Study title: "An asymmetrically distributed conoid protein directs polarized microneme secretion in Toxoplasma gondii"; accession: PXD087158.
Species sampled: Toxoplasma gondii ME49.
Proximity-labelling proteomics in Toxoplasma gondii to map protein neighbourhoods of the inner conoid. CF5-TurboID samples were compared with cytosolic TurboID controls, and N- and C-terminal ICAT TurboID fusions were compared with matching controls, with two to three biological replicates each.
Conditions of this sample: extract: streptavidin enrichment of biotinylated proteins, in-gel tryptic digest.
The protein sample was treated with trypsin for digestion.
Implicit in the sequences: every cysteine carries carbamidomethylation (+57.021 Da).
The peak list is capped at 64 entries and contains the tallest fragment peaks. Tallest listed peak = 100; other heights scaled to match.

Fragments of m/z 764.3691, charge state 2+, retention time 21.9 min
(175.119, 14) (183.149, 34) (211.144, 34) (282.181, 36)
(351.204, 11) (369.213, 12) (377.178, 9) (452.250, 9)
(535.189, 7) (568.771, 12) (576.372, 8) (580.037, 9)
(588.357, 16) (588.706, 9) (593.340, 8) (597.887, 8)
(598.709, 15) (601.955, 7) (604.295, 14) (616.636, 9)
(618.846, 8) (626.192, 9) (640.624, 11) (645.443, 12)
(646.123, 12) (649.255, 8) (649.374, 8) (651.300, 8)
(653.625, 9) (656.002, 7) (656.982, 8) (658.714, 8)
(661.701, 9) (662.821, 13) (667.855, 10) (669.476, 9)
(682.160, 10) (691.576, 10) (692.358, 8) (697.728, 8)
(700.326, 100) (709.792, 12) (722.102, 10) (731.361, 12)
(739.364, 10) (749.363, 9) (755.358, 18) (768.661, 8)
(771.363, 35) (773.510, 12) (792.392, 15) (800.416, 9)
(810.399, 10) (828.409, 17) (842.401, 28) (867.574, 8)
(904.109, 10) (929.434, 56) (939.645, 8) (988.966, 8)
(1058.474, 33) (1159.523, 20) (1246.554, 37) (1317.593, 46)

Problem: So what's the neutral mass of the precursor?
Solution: That works out to 1526.724 Da: (m/z − 1.00728) × 2.

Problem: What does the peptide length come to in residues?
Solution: Its length is 15 residues.

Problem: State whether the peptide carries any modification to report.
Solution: Negative.

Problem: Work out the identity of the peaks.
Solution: 175.119 is y(1) | 377.178 is y(3) | 700.326 is y(6) | 771.363 is y(7) | 842.401 is y(8) | 929.434 is y(9) | 1058.474 is y(10) | 1159.523 is y(11) | 1246.554 is y(12) | 1317.593 is y(13) | 211.144 is b(2) | 282.181 is b(3) | 369.213 is b(4) | 828.409 is b(9) | 351.204 is b(4)-H2O | 452.250 is b(5)-H2O | 739.364 is b(8)-H2O | 810.399 is b(9)-H2O | 183.149 is a(2) | 800.416 is a(9) | 755.358 is precursor-H2O++

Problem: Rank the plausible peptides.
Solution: PLASTESAAPPESDR
Match confidence: 0.99
Lower-ranked matches: n/a

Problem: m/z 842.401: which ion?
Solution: It is y(8) at m/z 842.401: the last 8 residues (AAPPESDR), charge 1+.

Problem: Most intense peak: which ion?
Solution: At m/z 700.326: y(6), corresponding to the last 6 residues (PPESDR), charge 1+.

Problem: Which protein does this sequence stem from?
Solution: 5'-nucleotidase, C-terminal domain-containing protein (TGME49_216810, A0A125YHM3), residues 2 to 16.